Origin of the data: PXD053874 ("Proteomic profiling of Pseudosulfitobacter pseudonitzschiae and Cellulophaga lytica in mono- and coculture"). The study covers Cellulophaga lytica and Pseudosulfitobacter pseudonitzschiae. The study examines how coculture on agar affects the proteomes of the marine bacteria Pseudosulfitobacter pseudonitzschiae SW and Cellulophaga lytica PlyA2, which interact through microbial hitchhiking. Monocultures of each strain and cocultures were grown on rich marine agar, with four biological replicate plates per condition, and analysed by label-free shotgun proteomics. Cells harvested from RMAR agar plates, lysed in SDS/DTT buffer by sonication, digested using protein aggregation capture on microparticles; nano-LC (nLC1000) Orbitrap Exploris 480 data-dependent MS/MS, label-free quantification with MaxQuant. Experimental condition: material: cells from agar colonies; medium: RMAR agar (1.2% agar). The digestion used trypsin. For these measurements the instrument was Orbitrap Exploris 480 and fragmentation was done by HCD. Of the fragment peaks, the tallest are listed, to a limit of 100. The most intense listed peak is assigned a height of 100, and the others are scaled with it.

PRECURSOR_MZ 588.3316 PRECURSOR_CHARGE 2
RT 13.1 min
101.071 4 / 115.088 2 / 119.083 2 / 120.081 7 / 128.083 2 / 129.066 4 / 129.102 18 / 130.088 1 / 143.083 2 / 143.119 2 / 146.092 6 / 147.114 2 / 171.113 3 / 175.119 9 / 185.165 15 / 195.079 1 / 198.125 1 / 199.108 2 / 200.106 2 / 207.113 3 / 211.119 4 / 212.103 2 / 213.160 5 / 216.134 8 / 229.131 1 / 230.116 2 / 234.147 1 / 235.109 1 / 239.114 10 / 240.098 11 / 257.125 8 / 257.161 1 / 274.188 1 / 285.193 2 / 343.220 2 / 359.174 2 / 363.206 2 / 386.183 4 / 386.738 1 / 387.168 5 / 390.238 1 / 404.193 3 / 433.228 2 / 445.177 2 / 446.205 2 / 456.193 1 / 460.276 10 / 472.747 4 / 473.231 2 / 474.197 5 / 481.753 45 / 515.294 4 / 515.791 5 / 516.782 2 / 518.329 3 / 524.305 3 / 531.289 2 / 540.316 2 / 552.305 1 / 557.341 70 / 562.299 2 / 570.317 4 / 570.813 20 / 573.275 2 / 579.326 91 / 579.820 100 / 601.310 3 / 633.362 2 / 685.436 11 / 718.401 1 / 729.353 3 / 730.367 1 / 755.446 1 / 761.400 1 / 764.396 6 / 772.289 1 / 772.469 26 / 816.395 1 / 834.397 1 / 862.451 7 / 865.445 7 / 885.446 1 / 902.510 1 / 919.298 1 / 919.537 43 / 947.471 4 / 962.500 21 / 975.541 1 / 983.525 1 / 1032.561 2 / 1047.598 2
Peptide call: QQFSKPSVVR
P(correct): 0.99
Modifications: none | Mass error: +2.4 ppm | Intensity explained: 66% | From protein: Small ribosomal subunit protein bS21 (rpsU, F0RA40) | Protein positions: 36-45 | Taxon: Cellulophaga lytica | Measured neutral mass: 1174.649 Da | Order not shown by the fragments: P6-V8
Ions assigned: a1 101.07, Imm-F 120.08, y1 175.12, internal-SK-H2O 198.13, internal-FS-CO 207.11, internal-SK 216.13, a2 229.13, internal-FS 235.11, b2-H2O 239.11, b2-NH3 240.10, b2 257.13, y2-NH3 257.16, y2 274.19, y6²⁺ 343.22, internal-FSK 363.21, b3-H2O 386.18, y7²⁺ 386.74, b3-NH3 387.17, b3 404.19, y8²⁺ 460.28, b4-NH3 474.20, y9-H2O²⁺ 515.29, y9-NH3²⁺ 515.79, y9²⁺ 524.31, y5-NH3 540.32, y5 557.34, p-H2O²⁺ 579.33, p-NH3²⁺ 579.82, b5-H2O 601.31, y6 685.44, y7-NH3 755.45, y7 772.47, b8-NH3 885.45, y8-NH3 902.51, y8 919.54, b9-H2O 983.53, y9 1047.60
Looks chimeric with: IVPTMDKGVSK (2+, m/z 587.83): y1 147.11, b2 213.16, y2 234.15, y4 390.24, y5 518.33, y6 633.36, y7 764.40, y8 865.45, y9 962.50